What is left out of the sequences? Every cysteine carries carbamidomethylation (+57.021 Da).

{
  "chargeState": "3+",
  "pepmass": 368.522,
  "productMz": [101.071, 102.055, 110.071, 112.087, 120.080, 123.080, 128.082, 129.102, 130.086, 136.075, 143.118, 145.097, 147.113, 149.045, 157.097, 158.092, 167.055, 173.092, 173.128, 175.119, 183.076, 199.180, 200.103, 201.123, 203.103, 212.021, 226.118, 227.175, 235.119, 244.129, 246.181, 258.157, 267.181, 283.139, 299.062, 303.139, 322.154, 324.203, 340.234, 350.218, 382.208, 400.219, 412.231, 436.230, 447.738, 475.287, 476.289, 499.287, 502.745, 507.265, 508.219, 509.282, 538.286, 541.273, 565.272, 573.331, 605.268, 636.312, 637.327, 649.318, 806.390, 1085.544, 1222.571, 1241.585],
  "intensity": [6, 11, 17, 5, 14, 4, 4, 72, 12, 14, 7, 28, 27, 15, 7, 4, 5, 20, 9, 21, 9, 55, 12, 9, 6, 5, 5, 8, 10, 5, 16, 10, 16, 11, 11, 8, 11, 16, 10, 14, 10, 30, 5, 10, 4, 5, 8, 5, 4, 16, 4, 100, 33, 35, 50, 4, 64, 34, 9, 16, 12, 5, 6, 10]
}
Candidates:
1. VGDKVPADM[Oxidation]R (confidence 0.99)
Mods: oxidation on M9 | Formula: C45H78N14O16S | Theoretical neutral mass: 1102.5441 Da | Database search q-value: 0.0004 | Precursor neutral mass: 1102.544 Da
Assignments:
112.087: immonium R-NH3
129.102: a2
157.097: b2
158.092: y1-NH3
175.119: y1
244.129: a3
258.157: y2-CH4SO
303.139: y5(2+)
322.154: y2
382.208: b4-H2O
400.219: b4
499.287: b5
502.745: y9(2+)
508.219: y4
541.273: y5-CH4SO
605.268: y5

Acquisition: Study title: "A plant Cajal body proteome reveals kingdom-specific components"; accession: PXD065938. Sample origin: Nicotiana benthamiana. Sample conditions: material: leaf nuclear fractions and isolated Cajal bodies; extract: fluorescence-activated sorted nuclei and particles, crosslink reversed; method: label-free, Orbitrap Exploris 480, top20 HCD; pooled peak list. Protease for the digest: trypsin. Fragments with a clear isotope pattern were recalculated as singly charged ions.